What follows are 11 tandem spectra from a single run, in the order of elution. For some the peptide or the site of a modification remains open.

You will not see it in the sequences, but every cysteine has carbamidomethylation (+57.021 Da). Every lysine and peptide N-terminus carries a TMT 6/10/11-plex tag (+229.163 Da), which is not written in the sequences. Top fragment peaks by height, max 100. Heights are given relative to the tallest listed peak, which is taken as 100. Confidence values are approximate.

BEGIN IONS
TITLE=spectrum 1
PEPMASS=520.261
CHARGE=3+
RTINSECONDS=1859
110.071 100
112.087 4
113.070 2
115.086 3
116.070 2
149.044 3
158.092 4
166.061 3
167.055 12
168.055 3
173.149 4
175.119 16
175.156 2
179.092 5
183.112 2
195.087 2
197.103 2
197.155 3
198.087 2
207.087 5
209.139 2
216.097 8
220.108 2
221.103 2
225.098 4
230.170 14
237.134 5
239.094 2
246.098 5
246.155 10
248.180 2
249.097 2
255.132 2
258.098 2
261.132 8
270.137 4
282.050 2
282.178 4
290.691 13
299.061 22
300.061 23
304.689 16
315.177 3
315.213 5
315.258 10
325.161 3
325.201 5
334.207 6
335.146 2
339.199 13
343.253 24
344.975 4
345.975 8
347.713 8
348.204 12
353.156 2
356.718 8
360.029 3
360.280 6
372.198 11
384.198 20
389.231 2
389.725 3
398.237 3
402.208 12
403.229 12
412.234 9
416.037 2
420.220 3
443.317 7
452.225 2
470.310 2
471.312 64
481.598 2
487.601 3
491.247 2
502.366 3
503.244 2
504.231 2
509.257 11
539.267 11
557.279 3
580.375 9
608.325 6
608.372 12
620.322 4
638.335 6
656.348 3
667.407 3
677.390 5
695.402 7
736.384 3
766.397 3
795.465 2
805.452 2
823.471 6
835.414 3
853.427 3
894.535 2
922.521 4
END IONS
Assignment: LQHSQVHS(ph)SAR [leaning, 70%]; LQHSQVHSS(ph)AR [doubtful, 30%]
The fragments leave the site open.
Annotation (top candidate): 175.119: y1, 246.155: y2, 343.253: b1, 471.312: b2, 608.372: b3, 304.689: b3 2+, 695.402: b4, 348.204: b4 2+, 412.234: b5 2+, 922.521: b6, 158.092: y1-NH3, 315.177: y3-H2O, 402.208: y4-H3PO4, 539.267: y5-H3PO4, 270.137: y5-H3PO4 2+, 638.335: y6-H3PO4, 766.397: y7-H3PO4, 853.427: y8-H3PO4, 677.390: b4-H2O, 339.199: b4-H2O 2+, 805.452: b5-H2O, 403.229: b5-H2O 2+, 608.325: b9-H3PO4 2+, 315.258: a1, 443.317: a2, 580.375: a3, 667.407: a4, 894.535: a6, 487.601: p-H3PO4 3+, 197.103: internal-HS-CO, 198.087: internal-SQ-H2O, 207.087: internal-HS-H2O, 209.139: internal-VH-CO, 216.097: internal-SQ, 225.098: internal-HS, 237.134: internal-VH, 335.146: internal-QHS-H2O, 353.156: internal-QHS, 452.225: internal-HSQV, 110.071: immonium H, 112.087: immonium R-NH3, 230.170: whole tag

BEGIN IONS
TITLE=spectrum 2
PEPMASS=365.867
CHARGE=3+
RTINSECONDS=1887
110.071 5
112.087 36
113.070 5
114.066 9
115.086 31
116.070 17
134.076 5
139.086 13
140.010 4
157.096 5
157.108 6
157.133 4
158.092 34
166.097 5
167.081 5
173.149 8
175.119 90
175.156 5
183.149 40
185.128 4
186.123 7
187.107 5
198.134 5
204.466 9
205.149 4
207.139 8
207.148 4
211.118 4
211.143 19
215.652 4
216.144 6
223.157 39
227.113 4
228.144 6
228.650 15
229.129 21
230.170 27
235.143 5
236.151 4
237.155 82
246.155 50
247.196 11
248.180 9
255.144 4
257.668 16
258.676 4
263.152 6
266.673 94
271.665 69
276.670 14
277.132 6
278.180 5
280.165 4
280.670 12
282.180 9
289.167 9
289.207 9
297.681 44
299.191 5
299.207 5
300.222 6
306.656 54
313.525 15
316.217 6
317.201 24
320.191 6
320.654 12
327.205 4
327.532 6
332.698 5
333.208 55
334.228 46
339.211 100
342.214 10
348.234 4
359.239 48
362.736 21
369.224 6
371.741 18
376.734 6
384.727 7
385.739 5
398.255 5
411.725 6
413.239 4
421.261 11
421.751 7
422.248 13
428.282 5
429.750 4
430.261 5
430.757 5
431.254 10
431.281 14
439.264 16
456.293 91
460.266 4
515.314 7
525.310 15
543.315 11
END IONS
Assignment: SRS(ph)PLAR [confident, 99%]
Annotation: 175.119: y1, 246.155: y2, 359.239: y3, 456.293: y4, 228.650: y4 2+, 317.201: b1, 237.155: b2 2+, 320.654: b3 2+, 157.108: y1-H2O, 158.092: y1-NH3, 228.144: y2-H2O, 229.129: y2-NH3, 342.214: y3-NH3, 439.264: y4-NH3, 525.310: y5-H3PO4, 271.665: b3-H3PO4 2+, 320.191: b4-H3PO4 2+, 376.734: b5-H3PO4 2+, 289.207: a1, 333.208: p-H3PO4 3+, 282.180: internal-PLA, 112.087: immonium R-NH3, 230.170: whole tag

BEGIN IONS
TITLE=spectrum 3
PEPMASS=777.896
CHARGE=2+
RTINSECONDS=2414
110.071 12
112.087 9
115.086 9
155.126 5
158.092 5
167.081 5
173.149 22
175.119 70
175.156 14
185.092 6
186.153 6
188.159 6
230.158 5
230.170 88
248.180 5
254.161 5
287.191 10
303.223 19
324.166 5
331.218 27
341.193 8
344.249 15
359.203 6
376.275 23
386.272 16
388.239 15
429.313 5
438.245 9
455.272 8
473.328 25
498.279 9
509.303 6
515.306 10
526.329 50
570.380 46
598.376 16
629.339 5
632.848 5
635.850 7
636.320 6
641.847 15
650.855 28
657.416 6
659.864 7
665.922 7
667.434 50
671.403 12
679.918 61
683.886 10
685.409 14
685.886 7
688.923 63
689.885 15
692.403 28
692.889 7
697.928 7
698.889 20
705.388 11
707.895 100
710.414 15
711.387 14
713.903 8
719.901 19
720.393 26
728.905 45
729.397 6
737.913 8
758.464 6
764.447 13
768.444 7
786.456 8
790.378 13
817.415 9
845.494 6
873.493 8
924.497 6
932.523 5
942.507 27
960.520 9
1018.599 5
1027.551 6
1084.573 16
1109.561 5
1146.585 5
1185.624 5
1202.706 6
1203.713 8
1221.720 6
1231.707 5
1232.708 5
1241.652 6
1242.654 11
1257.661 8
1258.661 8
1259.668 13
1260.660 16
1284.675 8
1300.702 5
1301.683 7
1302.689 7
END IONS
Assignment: TGPLSTSS(ph)PSRR [leaning, 80%]; TGPLSTSSPS(ph)RR [doubtful, 15%]
The fragments leave the site open.
Annotation (top candidate): 175.119: y1, 515.306: y4, 331.218: b1, 388.239: b2, 598.376: b4, 685.409: b5, 786.456: b6, 873.493: b7, 158.092: y1-NH3, 498.279: y4-NH3, 768.444: b6-H2O, 942.507: b8-H3PO4, 641.847: b11-H3PO4 2+, 303.223: a1, 570.380: a4, 657.416: a5, 758.464: a6, 845.494: a7, 728.905: p-H3PO4 2+, 112.087: immonium R-NH3, 230.170: whole tag

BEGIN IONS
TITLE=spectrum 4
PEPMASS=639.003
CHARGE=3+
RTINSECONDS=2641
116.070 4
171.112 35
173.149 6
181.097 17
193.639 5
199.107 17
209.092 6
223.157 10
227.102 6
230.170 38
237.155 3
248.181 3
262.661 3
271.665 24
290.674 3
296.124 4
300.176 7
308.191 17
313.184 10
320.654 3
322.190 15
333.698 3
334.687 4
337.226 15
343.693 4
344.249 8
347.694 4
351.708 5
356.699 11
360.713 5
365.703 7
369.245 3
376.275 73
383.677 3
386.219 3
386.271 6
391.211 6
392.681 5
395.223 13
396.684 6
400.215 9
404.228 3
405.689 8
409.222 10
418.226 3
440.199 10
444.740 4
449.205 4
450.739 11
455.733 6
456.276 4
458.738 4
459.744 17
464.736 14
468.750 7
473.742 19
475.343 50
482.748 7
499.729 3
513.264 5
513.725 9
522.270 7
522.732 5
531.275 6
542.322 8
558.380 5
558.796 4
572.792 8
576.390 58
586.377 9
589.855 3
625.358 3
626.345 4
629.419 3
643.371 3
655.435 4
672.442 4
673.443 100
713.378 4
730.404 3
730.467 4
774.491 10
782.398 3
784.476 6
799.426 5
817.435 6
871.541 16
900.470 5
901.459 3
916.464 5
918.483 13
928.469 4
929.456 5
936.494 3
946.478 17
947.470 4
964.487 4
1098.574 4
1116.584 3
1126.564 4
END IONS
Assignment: RSS(ph)TSSEPTPTVK [fairly confident, 95%]
Annotation: 376.275: y1, 475.343: y2, 576.390: y3, 673.443: y4, 337.226: y4 2+, 774.491: y5, 871.541: y6, 386.271: b1, 193.639: b1 2+, 237.155: b2 2+, 320.654: b3 2+, 522.732: b7 2+, 558.380: y3-H2O, 655.435: y4-H2O, 456.276: b2-NH3, 542.322: b3-H3PO4, 271.665: b3-H3PO4 2+, 643.371: b4-H3PO4, 322.190: b4-H3PO4 2+, 730.404: b5-H3PO4, 365.703: b5-H3PO4 2+, 405.689: b5-H2O 2+, 817.435: b6-H3PO4, 409.222: b6-H3PO4 2+, 449.205: b6-H2O 2+, 946.478: b7-H3PO4, 473.742: b7-H3PO4 2+, 513.725: b7-H2O 2+, 522.270: b8-H3PO4 2+, 572.792: b9-H3PO4 2+, 171.112: internal-PT-CO, 181.097: internal-PT-H2O, 199.107: internal-PT, 209.092: internal-EP-H2O, 227.102: internal-EP, 230.170: whole tag

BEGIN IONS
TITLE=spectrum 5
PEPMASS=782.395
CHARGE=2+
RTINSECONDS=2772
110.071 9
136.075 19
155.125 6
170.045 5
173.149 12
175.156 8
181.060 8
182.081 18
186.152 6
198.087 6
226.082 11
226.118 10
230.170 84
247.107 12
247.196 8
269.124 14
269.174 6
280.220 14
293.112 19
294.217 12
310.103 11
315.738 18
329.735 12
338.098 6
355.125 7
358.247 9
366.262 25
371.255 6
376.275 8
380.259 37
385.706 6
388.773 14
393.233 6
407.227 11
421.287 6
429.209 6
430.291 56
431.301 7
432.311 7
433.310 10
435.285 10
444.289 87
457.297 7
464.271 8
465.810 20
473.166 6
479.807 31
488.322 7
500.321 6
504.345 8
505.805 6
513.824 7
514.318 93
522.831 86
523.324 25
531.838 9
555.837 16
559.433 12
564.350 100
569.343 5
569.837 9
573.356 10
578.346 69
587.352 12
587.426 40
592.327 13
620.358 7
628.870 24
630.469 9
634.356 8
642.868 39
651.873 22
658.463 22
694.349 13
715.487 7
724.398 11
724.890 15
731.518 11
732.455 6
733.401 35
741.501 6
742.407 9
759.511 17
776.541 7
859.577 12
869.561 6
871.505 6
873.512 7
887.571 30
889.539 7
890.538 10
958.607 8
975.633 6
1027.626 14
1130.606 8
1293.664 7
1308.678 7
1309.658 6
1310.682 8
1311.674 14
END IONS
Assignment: KATQAS(ph)QEY [confident, 99%]
Annotation: 182.081: y1, 587.426: b1, 658.463: b2, 759.511: b3, 887.571: b4, 444.289: b4 2+, 958.607: b5, 479.807: b5 2+, 293.112: y2-H2O, 741.501: b3-H2O, 869.561: b4-H2O, 435.285: b4-H2O 2+, 1027.626: b6-H3PO4, 514.318: b6-H3PO4 2+, 578.346: b7-H3PO4 2+, 642.868: b8-H3PO4 2+, 559.433: a1, 630.469: a2, 731.518: a3, 859.577: a4, 733.401: p-H3PO4 2+, 136.075: immonium Y, 230.170: whole tag

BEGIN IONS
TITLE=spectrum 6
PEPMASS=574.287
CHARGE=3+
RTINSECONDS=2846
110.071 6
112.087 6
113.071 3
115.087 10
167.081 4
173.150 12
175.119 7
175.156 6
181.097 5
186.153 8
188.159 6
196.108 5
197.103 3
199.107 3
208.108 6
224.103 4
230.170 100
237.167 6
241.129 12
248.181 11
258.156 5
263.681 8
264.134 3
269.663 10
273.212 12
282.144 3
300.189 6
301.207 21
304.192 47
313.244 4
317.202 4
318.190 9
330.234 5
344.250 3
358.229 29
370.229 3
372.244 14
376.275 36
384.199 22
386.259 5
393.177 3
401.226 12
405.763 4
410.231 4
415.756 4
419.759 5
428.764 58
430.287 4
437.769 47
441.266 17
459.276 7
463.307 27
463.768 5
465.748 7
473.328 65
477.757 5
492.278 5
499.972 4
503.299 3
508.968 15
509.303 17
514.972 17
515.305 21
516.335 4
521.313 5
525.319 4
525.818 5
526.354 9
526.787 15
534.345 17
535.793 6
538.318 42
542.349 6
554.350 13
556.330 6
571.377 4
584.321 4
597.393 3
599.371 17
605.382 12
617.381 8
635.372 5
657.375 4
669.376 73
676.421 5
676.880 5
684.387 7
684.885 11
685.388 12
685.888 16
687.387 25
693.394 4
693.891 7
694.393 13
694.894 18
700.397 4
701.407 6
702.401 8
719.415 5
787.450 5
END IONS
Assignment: AAS(ph)LDTRGS(ph)PK [fairly confident, 95%]
Annotation: 376.275: y1, 473.328: y2, 237.167: y2 2+, 477.757: y6 2+, 301.207: b1, 372.244: b2, 542.349: y3-H3PO4, 599.371: y4-H3PO4, 300.189: y4-H3PO4 2+, 428.764: y6-H3PO4 2+, 441.266: b3-H3PO4, 554.350: b4-H3PO4, 669.376: b5-H3PO4, 463.768: b7-H3PO4 2+, 492.278: b8-H3PO4 2+, 273.212: a1, 344.250: a2, 112.087: immonium R-NH3, 230.170: whole tag

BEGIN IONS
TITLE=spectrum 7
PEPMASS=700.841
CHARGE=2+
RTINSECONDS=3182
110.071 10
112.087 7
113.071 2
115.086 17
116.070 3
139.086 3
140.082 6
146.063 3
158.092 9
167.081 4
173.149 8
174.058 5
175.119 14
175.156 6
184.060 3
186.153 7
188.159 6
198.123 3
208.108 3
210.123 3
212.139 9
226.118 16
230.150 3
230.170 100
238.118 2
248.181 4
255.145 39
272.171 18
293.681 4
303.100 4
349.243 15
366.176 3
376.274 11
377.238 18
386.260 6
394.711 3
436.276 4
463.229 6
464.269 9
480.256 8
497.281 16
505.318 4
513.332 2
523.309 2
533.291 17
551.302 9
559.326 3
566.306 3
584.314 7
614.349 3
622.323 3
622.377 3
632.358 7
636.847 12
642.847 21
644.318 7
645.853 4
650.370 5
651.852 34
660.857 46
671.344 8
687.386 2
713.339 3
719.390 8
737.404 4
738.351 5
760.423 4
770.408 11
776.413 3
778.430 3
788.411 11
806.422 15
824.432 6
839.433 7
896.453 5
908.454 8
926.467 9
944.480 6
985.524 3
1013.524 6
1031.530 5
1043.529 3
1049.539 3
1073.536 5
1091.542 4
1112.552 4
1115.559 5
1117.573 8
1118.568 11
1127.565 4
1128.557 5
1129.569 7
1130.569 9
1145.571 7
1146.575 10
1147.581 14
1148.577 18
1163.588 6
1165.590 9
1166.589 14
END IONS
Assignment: FSS(ph)VSSPQPR [tentative, 45%]; FSSVSS(ph)PQPR [tentative, 40%]; FSSVS(ph)SPQPR [doubtful, 10%]
The fragments leave the site open.
Annotation (top candidate): 175.119: y1, 272.171: y2, 497.281: y4, 584.314: y5, 671.344: y6, 770.408: y7, 377.238: b1, 464.269: b2, 158.092: y1-NH3, 255.145: y2-NH3, 480.256: y4-NH3, 566.306: y5-H2O, 839.433: y8-H3PO4, 926.467: y9-H3PO4, 533.291: b3-H3PO4, 632.358: b4-H3PO4, 719.390: b5-H3PO4, 806.422: b6-H3PO4, 1031.530: b8-H3PO4, 349.243: a1, 436.276: a2, 651.852: p-H3PO4 2+, 112.087: immonium R-NH3, 230.170: whole tag

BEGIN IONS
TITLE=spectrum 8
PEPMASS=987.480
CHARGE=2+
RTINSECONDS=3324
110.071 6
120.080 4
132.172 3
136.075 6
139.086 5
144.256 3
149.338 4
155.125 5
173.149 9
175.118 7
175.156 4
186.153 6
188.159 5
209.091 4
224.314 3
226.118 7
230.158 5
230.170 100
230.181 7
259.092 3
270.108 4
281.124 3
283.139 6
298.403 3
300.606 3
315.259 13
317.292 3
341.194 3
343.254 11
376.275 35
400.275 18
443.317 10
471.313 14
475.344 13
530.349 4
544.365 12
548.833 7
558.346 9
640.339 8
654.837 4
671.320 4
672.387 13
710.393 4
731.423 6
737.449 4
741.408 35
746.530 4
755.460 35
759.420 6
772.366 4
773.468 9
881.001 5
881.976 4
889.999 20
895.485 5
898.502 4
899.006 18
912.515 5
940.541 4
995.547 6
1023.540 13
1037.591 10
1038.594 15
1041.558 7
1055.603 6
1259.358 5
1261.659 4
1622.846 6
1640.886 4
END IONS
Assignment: LGASNS(ph)PGQPNS(ph)VK [confident, 99%]
Annotation: 376.275: y1, 475.344: y2, 343.254: b1, 400.275: b2, 471.313: b3, 558.346: b4, 672.387: b5, 544.365: y3-H3PO4, 755.460: y5-H3PO4, 940.541: y7-H3PO4, 1037.591: y8-H3PO4, 741.408: b6-H3PO4, 895.485: b8-H3PO4, 1023.540: b9-H3PO4, 315.259: a1, 443.317: a3, 530.349: a4, 283.139: internal-PGQ, 230.170: whole tag

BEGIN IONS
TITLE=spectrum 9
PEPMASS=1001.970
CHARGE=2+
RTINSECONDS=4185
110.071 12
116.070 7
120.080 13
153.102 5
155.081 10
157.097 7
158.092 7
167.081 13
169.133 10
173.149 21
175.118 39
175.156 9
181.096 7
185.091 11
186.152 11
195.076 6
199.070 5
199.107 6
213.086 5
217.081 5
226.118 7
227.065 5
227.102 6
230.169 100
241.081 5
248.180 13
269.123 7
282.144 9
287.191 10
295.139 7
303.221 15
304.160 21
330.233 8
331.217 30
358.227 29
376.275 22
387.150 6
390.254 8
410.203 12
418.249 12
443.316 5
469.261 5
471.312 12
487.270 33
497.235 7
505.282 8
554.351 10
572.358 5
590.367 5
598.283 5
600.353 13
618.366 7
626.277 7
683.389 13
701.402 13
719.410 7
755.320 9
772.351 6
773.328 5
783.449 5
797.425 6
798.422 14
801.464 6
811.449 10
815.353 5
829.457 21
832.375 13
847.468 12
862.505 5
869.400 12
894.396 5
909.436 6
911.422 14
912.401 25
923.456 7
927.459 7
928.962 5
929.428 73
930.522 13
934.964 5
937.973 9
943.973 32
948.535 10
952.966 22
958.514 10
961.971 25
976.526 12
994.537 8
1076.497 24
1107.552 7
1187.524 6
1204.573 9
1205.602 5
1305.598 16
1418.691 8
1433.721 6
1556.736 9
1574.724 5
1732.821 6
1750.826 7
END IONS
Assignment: TSS(ph)LTQFPPSQSEER [tentative, 55%]; TSSLT(ph)QFPPSQSEER [tentative, 45%]
The fragments leave the site open.
Annotation (top candidate): 175.118: y1, 304.160: y2, 832.375: y7, 929.428: y8, 1076.497: y9, 1305.598: y11, 1418.691: y12, 331.217: b1, 418.249: b2, 158.092: y1-NH3, 815.353: y7-NH3, 911.422: y8-H2O, 912.401: y8-NH3, 1187.524: y10-NH3, 487.270: b3-H3PO4, 600.353: b4-H3PO4, 701.402: b5-H3PO4, 829.457: b6-H3PO4, 976.526: b7-H3PO4, 303.221: a1, 390.254: a2, 282.144: internal-PPS, 410.203: internal-PPSQ, 497.235: internal-PPSQS, 626.277: internal-PPSQSE, 120.080: immonium F, 230.169: whole tag

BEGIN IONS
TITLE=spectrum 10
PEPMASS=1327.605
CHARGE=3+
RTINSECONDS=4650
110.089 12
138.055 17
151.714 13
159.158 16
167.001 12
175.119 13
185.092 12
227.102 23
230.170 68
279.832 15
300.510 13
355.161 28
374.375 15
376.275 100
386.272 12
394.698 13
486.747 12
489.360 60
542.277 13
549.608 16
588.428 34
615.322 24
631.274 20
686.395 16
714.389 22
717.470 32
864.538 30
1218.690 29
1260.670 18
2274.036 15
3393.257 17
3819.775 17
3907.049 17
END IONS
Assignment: RCS(ph)VTSM(ox)ESTVSS(ph)GTQTTVQDDPEQFEVIK [doubtful, 10%]; RCS(ph)VTSM(ox)ESTVS(ph)SGTQTTVQDDPEQFEVIK [doubtful, 10%]; RCS(ph)VTSM(ox)ESTVSSGTQTT(ph)VQDDPEQFEVIK [doubtful, 5%]; RCS(ph)VTSM(ox)ESTVSSGTQT(ph)TVQDDPEQFEVIK [doubtful, 5%]
The fragments leave the site open.
Annotation (top candidate): 376.275: y1, 489.360: y2, 588.428: y3, 717.470: y4, 864.538: y5, 1218.690: y8, 386.272: b1, 615.322: b3-H3PO4, 714.389: b4-H3PO4, 227.102: internal-PE, 355.161: internal-PEQ, 631.274: internal-PEQFE, 230.170: whole tag

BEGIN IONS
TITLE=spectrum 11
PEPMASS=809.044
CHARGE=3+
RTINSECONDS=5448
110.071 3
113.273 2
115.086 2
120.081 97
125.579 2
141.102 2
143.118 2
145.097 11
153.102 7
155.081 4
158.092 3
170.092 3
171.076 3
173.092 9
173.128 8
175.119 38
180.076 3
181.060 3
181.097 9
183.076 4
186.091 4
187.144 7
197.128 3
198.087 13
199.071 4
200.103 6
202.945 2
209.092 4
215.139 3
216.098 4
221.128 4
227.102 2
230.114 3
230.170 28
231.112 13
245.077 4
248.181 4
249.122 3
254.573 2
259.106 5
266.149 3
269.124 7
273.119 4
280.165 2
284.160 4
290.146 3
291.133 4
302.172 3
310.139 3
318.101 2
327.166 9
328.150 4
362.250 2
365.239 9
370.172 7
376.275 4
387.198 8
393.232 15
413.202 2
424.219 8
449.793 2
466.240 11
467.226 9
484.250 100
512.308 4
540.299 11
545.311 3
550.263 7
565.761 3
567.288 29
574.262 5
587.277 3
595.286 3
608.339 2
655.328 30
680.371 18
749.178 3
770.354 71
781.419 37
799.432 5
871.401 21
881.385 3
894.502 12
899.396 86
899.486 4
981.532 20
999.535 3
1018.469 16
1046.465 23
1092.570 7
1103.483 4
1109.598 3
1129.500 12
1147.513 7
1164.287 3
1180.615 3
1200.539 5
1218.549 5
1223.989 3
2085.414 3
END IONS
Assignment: YFDDEFTAQSITIT(ph)PPDR [confident, 99%]
Annotation: 175.119: y1, 290.146: y2, 387.198: y3, 484.250: y4, 393.232: b1, 540.299: b2, 655.328: b3, 770.354: b4, 899.396: b5, 1046.465: b6, 1147.513: b7, 1218.549: b8, 158.092: y1-NH3, 273.119: y2-NH3, 370.172: y3-NH3, 466.240: y4-H2O, 467.226: y4-NH3, 567.288: y5-H3PO4, 680.371: y6-H3PO4, 781.419: y7-H3PO4, 894.502: y8-H3PO4, 981.532: y9-H3PO4, 1109.598: y10-H3PO4, 595.286: y10-H2O 2+, 881.385: b5-H2O, 1129.500: b7-H2O, 1200.539: b8-H2O, 365.239: a1, 512.308: a2, 871.401: a5, 1018.469: a6, 145.097: internal-TA-CO, 155.081: internal-TA-H2O, 173.092: internal-TA, 187.144: internal-IT-CO, 197.128: internal-IT-H2O, 198.087: internal-QS-H2O, 200.103: internal-AQ, 215.139: internal-IT, 216.098: internal-QS, 221.128: internal-FT-CO, 231.112: internal-FT-H2O, 245.077: internal-DE, 249.122: internal-FT, 284.160: internal-SIT-H2O, 302.172: internal-SIT, 310.139: internal-PPD, 120.081: immonium F, 230.170: whole tag

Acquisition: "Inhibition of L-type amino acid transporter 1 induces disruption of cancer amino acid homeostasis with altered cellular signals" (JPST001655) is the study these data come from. The sample was obtained from Homo sapiens. Tryptic phosphopeptides enriched by Fe(III)-IMAC, TMT 10-plex labeled, mixed, high pH C18 fractionated; nano LC-MS/MS on Q Exactive, MS2-based TMT quantitation. Sample conditions: material: biliary tract cancer cells; strain: KKU-100; time: 15 min; extract: Fe(III)-IMAC phosphopeptide enrichment. Enzymatic digestion was performed using trypsin. Instrument: Q Exactive.